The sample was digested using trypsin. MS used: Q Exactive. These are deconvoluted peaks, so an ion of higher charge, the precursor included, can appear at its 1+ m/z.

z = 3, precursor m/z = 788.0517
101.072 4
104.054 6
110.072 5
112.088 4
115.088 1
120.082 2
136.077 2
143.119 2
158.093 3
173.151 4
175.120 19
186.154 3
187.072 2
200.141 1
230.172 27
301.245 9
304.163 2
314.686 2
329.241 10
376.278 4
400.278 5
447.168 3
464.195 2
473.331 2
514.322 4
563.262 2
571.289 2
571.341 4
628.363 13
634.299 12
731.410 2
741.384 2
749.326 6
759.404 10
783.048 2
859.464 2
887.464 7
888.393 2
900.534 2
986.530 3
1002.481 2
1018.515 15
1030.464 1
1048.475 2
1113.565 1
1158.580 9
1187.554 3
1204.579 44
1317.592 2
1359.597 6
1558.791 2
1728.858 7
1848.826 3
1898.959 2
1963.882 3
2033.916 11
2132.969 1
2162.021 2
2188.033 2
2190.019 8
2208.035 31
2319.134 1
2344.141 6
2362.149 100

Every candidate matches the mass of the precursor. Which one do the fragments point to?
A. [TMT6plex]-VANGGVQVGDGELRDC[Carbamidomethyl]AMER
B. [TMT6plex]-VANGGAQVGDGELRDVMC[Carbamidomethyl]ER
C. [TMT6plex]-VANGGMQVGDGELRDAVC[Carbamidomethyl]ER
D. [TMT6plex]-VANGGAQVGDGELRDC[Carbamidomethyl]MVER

[TMT6plex]-VANGGMQVGDGELRDAVC[Carbamidomethyl]ER, candidate C. b and y ions with a match: 10 for A, 12 for B, 22 for C and 10 for D.

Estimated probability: 99%
Interpreted peaks: 101.072 is Imm-Q | 104.054 is Imm-M | 112.088 is Imm-R-NH3 | 158.093 is y1-NH3 | 175.120 is y1 | 187.072 is GE internal | 230.172 is cleaved tag | 301.245 is a1 | 304.163 is y2 | 329.241 is b1 | 400.278 is b2 | 447.168 is y3-NH3 | 464.195 is y3 | 514.322 is b3 | 563.262 is y4 | 571.341 is b4 | 628.363 is b5 | 634.299 is y5 | 731.410 is a6 | 749.326 is y6 | 759.404 is b6 | 859.464 is a7 | 887.464 is b7 | 888.393 is y7-NH3 | 986.530 is b8 | 1018.515 is y8 | 1158.580 is b10 | 1187.554 is y10-NH3 | 1204.579 is y10 | 1359.597 is y12-NH3 | 1728.858 is b15 | 1848.826 is y17 | 1898.959 is b17 | 2033.916 is y19 | 2188.033 is b19 | 2362.149 is p